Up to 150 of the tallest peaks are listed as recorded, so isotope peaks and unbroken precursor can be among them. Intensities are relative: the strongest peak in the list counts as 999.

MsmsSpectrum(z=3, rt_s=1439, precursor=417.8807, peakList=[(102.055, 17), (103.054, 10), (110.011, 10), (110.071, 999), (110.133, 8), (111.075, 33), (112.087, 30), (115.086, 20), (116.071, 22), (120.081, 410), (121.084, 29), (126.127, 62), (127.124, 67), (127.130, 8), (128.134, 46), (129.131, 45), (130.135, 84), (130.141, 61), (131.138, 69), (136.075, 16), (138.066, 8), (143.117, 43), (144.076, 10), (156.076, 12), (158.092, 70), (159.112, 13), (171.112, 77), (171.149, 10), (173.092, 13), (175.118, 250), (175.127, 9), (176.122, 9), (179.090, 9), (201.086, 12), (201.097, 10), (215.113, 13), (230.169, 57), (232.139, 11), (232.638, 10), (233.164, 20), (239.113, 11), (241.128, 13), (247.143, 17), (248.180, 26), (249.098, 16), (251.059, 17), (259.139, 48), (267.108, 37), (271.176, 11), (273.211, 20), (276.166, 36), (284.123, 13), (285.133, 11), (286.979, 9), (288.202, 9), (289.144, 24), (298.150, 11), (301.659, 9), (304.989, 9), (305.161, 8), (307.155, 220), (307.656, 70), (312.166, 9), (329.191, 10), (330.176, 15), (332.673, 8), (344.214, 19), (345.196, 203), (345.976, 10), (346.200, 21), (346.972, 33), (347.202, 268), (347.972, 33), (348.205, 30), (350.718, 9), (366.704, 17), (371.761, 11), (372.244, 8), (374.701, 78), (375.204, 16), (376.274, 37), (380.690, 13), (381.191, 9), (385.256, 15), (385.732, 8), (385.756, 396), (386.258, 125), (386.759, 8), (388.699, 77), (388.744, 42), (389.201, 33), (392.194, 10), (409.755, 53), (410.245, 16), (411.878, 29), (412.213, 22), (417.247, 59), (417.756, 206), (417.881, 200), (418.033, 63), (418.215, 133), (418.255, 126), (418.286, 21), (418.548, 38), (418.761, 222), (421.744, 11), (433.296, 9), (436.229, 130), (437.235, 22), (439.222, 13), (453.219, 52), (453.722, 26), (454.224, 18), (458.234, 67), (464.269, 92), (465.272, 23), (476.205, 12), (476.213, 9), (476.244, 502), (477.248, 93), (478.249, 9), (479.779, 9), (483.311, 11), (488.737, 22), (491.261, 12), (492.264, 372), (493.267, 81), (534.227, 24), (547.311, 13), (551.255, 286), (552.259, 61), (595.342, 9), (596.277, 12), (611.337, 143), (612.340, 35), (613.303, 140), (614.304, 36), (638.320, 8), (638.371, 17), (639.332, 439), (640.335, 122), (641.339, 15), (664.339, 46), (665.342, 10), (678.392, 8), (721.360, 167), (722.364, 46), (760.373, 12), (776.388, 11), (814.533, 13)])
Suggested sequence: [TMT6plex]-DFFHEATR - 90%
PTMs: a TMT 6/10/11-plex tag on the N-terminus
Theoretical neutral mass: 1250.6247 Da
Precursor error: -3.5 ppm
Bonds covered: 7 of 7
Termini: one end was not made by the enzyme
Marked peaks: 110.071 = immonium H, 476.244 = y4, 639.332 = b3, 120.081 = immonium F, 492.264 = b2, 347.202 = y3, 175.118 = y1, 307.155 = y5(2+), 345.196 = b1, 417.881 = parent(3+), 611.337 = a3, 613.303 = y5, 418.215 = parent(3+)+i, 640.335 = b3+i, 477.248 = y4+i, 464.269 = a2, 130.135 = tag reporter, 493.267 = b2+i, 388.699 = b4(2+), 158.092 = y1-NH3, 307.656 = y5(2+)+i, 131.138 = tag reporter, 127.124 = tag reporter, 458.234 = y4-H2O, 126.127 = tag reporter, 130.141 = tag reporter, 230.169 = whole tag, 453.219 = b5(2+), 259.139 = y2-NH3, 128.134 = tag reporter, 129.131 = tag reporter, 418.548 = parent(3+)+2i, 267.108 = internal-HE, 276.166 = y2, 614.304 = y5+i, 612.340 = a3+i, 389.201 = b4(2+)+i, 111.075 = immonium H+i, 348.205 = y3+i, 112.087 = immonium R-NH3, 411.878 = parent-H2O(3+), 121.084 = immonium F+i, 453.722 = b5(2+)+i, 465.272 = a2+i, 488.737 = b6(2+), 412.213 = parent-H2O(3+)+i, 346.200 = b1+i, 454.224 = b5(2+)+2i, 102.055 = immonium E, 249.098 = internal-HE-H2O, 641.339 = b3+2i, 330.176 = y3-NH3, 173.092 = internal-AT, 380.690 = y6(2+), 760.373 = y6, 596.277 = y5-NH3, 201.086 = internal-EA, 239.113 = internal-HE-CO, 298.150 = y5-H2O(2+), 285.133 = internal-FH, 776.388 = b4, 329.191 = y3-H2O, 381.191 = y6(2+)+i, 176.122 = y1+i, 478.249 = y4+2i, 127.130 = tag reporter

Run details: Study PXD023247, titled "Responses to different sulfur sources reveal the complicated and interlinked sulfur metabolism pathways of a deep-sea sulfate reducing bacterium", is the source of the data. Biological source: Oceanidesulfovibrio marinus. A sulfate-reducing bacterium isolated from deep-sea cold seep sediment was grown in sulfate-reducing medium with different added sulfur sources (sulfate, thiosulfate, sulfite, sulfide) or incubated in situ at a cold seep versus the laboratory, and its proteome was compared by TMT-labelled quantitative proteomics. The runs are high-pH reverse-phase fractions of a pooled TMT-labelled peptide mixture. Recorded for this sample: run type: fraction series; strain: CS1; material: cells. The enzyme used for digestion was trypsin. Acquisition: HCD on Q Exactive Plus.